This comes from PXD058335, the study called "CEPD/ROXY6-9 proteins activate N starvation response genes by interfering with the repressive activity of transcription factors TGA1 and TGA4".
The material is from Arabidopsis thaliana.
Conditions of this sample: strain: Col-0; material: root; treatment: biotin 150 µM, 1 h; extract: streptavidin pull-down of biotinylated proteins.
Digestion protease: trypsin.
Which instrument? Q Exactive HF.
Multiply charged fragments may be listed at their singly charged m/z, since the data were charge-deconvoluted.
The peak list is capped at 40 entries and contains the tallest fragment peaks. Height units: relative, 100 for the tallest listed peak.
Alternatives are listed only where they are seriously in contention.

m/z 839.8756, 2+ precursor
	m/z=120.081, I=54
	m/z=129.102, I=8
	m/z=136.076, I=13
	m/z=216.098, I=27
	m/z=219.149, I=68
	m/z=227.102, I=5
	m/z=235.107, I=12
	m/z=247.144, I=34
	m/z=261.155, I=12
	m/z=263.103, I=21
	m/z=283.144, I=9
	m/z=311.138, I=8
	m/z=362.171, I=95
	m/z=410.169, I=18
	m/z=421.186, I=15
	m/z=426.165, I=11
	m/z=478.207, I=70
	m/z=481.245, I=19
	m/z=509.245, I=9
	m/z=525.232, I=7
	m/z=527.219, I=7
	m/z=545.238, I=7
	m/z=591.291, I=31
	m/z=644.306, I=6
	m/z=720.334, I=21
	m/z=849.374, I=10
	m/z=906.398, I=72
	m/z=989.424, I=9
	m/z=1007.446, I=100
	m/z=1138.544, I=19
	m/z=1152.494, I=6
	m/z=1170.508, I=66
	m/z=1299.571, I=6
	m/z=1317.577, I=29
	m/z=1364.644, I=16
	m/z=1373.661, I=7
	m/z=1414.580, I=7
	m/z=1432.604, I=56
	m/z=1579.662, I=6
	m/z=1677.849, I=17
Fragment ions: y2+ +NK at 261.16; y3+ +C[Carbamidomethyl] at 421.19; y4+ +G at 478.21; y5+ +I at 591.29; y6+ +E at 720.33; y7+ +E at 849.37; y8+ +G at 906.40; y9+ +T at 1007.45; y10+ +Y at 1170.51; y11+ +F at 1317.58; y12+ +D at 1432.60; y13+ +F at 1579.66; b2+ +VF at 247.14; b3+ +D at 362.17; y1-H2O+ at 129.10; y10-H2O+ at 1152.49; y11-H2O+ at 1299.57; a2+ at 219.15; internal-FD-CO at 235.11; internal-FD at 263.10; internal-FY-CO at 283.14; internal-FY at 311.14; internal-FDF at 410.17; internal-DFY at 426.17; imm. F at 120.08; imm. Y at 136.08
Candidate peptides:
1. VFDFYTGEEIGC[Carbamidomethyl]NK, confident, 99%
Elemental formula: C75H107N17O25S | Mass error: +1.3 ppm | Explained intensity: 84%